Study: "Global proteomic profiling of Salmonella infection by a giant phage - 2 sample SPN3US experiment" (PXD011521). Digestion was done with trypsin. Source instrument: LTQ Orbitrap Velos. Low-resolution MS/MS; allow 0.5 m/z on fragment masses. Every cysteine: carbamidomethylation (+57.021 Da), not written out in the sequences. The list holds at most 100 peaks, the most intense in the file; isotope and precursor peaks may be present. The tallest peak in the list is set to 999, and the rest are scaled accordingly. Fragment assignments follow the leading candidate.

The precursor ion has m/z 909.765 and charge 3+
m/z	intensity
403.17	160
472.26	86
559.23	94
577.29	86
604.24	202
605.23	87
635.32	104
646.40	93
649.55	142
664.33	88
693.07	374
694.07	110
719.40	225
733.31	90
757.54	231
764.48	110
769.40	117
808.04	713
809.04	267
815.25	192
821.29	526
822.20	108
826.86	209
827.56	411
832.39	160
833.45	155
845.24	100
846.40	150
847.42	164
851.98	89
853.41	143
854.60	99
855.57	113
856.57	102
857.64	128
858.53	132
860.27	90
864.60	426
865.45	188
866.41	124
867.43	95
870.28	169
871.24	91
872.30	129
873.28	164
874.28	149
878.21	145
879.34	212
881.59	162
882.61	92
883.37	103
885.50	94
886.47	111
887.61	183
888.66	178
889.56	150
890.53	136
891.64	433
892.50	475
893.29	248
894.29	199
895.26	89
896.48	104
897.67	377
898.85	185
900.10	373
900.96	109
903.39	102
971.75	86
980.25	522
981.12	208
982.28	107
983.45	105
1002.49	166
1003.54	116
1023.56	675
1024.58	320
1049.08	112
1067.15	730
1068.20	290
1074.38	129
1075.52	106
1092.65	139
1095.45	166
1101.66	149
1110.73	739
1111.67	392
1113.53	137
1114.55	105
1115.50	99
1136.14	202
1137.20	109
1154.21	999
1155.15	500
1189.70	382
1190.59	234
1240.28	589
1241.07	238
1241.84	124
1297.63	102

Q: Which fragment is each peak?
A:
y4 604.24
y5 +D 719.40
y6 +L 832.39
y7 +A 903.39
y8 +V 1002.49
y9 +V 1101.66
y11 +PV 1297.63
y12++ +S 693.07
y13++ +E 757.54
y14++ +T 808.04
y15++ +I 864.60
y16++ +A 900.10
y17++ +C 980.25
y18++ +S 1023.56
y19++ +S 1067.15
y20++ +S 1110.73
y21++ +S 1154.21
y22++ +A 1189.70
y23++ +T 1240.28
b8 769.40
b11 +CAI 1113.53
b15++ 764.48
b4-H2O 403.17
b7-H2O 664.33
b11-H2O 1095.45
y4 isotope 605.23
y8 isotope 1003.54
b11 isotope 1114.55

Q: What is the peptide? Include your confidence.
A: TFTASSSSCAITESPVVVALDYHER
Certainty: 99%

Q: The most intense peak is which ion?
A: m/z 1154.21 = y21++; the last 21 residues (SSSSCAITESPVVVALDYHER), charge 2+.

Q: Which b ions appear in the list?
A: b8, b11 and b15.